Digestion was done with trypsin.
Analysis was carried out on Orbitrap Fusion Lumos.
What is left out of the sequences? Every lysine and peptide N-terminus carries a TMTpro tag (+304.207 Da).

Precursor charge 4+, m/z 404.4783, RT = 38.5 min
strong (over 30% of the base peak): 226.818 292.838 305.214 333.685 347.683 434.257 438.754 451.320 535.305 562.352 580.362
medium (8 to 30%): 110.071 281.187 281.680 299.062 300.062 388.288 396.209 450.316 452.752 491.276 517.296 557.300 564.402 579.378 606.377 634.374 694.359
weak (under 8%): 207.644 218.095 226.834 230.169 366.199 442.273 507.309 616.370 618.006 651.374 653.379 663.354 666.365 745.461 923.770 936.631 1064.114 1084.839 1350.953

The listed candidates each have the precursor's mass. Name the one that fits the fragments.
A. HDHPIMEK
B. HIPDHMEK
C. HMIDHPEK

Best fit: A

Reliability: 0.99
Interpreted peaks:
- 110.071: imm. H
- 281.680: y2-H2O++
- 305.214: whole tag
- 347.683: b3++
- 396.209: b4++
- 442.273: b1+
- 451.320: y1+
- 452.752: b5++
- 557.300: b2+
- 562.352: y2-H2O+
- 580.362: y2+
- 666.365: a3+
- 694.359: b3+